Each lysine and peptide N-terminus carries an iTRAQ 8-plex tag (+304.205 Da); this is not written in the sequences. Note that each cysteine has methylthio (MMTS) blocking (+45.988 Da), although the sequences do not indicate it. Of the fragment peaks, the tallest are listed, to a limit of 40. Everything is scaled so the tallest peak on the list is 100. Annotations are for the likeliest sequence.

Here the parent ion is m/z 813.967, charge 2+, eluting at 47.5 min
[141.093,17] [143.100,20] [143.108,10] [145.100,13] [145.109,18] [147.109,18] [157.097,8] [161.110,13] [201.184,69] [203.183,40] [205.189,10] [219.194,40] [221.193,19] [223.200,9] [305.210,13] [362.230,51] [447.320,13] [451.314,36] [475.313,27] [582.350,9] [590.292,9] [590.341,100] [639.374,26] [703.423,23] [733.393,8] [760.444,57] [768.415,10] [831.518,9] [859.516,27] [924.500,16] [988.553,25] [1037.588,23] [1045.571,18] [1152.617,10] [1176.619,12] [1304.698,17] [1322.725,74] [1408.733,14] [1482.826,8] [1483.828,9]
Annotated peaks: y1 +K = 451.314, y2 +M = 582.350, y3 +G = 639.374, y4 +E = 768.415, y6 +GV = 924.500, y7 +L = 1037.588, y8 +D = 1152.617, b1 +G = 362.230, b2 +L = 475.313, b3 +D = 590.341, b4 +L = 703.423, b5 +G = 760.444, b6 +V = 859.516, b7 +E = 988.553, b8 +G = 1045.571, b9 +M = 1176.619, a2 = 447.320, a6 = 831.518, GV internal = 157.097, tag ion = 305.210
Best match: GLDLGVEGMK
Estimated confidence: 0.99
Modifications: only the fixed ones
Cleavages seen: 9 of 9
Observed mass: 1625.919 Da
Stretches of unproven order: none

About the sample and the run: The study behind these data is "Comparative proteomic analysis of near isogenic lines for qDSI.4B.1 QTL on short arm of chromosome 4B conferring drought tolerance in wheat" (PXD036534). Derived from Triticum aestivum. Near-isogenic wheat lines differing at the drought tolerance QTL qDSI.4B.1 on chromosome 4BS (tolerant versus susceptible isolines) were grown under well-watered or drought stress conditions, and flag leaves were sampled 7 days after anthesis. Leaf proteomes were compared by iTRAQ 8-plex labelling to find proteins behind the tolerance, with three biological replicates. The sample: strain: near-isogenic line pair qDSI.4B.1-8; material: flag leaf; time: 7 days after anthesis; fraction: 8. The protease here was trypsin. MS/MS acquired on Q Exactive HF.